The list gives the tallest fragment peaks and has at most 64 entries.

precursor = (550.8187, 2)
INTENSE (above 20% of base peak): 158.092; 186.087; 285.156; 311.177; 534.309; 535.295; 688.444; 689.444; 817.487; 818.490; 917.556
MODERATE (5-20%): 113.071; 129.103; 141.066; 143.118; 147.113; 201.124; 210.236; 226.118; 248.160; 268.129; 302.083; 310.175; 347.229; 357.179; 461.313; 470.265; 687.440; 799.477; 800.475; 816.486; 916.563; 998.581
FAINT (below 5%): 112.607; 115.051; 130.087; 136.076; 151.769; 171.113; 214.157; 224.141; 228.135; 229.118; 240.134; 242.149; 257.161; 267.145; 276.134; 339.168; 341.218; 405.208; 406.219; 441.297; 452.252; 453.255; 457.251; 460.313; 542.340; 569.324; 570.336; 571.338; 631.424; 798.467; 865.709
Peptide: NAVEGGILVTK (confidence 99%)
Modified residues: none
Chemical formula: C48H85N13O16
Calculated mass: 1099.6237 Da
Precursor error: -0.8 ppm
Matched intensity: 39%
Cleavages seen: 7 of 10
From protein: Pyruvate kinase (BSQ49_06445, A0A3Q8CXL4)
Observed mass: 1099.623 Da
Residues whose order the peaks leave open: N1-A2, G5-I7
Fragment assignments: 129.103 is y1-H2O, 130.087 is y1-NH3, 147.113 is y1, 158.092 is a2, 186.087 is b2, 228.135 is int GGI, 248.160 is y2, 257.161 is a3, 267.145 is b3-H2O, 268.129 is b3-NH3, 285.156 is b3, 341.218 is int GGIL, 347.229 is y3, 357.179 is int AVEG, 460.313 is y4, 687.440 is y7, 798.467 is y8-H2O, 816.486 is y8

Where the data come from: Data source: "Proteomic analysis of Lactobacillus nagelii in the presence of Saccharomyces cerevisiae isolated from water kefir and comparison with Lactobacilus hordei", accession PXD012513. Recorded for this sample: organism: Liquorilactobacillus hordei; strain: TMW 1.1822; material: whole culture cells; treatment: none (single culture); time: 10 hour; medium: water kefir medium. Proteolytic enzyme: trypsin. The fragmentation method was HCD, and the measurements were made on Q Exactive HF.